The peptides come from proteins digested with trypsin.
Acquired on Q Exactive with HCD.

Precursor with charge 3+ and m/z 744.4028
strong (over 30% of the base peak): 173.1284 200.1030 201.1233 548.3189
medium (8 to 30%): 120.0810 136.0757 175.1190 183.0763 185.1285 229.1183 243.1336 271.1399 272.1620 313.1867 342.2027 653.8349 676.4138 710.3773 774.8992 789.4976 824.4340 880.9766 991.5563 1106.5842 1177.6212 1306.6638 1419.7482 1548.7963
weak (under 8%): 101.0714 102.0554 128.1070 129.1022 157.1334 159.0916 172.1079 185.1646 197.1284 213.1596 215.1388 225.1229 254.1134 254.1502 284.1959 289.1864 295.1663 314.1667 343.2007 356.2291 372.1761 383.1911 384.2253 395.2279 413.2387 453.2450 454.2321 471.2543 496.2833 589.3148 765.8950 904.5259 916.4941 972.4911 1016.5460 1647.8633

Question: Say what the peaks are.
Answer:
175.1190  y(1)
548.3189  y(4)
676.4138  y(5)
789.4976  y(6)
904.5259  y(7)
991.5563  y(8)
496.2833  y(8) 2+
1106.5842  y(9)
1177.6212  y(10)
589.3148  y(10) 2+
1306.6638  y(11)
653.8349  y(11) 2+
1419.7482  y(12)
710.3773  y(12) 2+
1548.7963  y(13)
774.8992  y(13) 2+
1647.8633  y(14)
824.4340  y(14) 2+
880.9766  y(15) 2+
916.4941  y(16) 2+
201.1233  b(2)
272.1620  b(3)
471.2543  b(5)
765.8950  y(13)-H2O 2+
254.1502  b(3)-H2O
383.1911  b(4)-NH3
453.2450  b(5)-H2O
454.2321  b(5)-NH3
173.1284  a(2)
157.1334  int IA-CO
172.1079  int AQ-CO
185.1285  int IA
185.1646  int LV-CO
200.1030  int AQ
213.1596  int LV
215.1388  int EL-CO
225.1229  int EL-H2O
229.1183  int VE
243.1336  int EL
271.1399  int AQA
284.1959  int ALV
313.1867  int IAQ
342.2027  int LVE
372.1761  int ELE
384.2253  int IAQA
413.2387  int ALVE
101.0714  imm(Q)
102.0554  imm(E)
136.0757  imm(Y)

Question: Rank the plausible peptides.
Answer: SIAQALVELEAN[Deamidated]SDLKPYLR
Match probability: 99%
Next best: n/a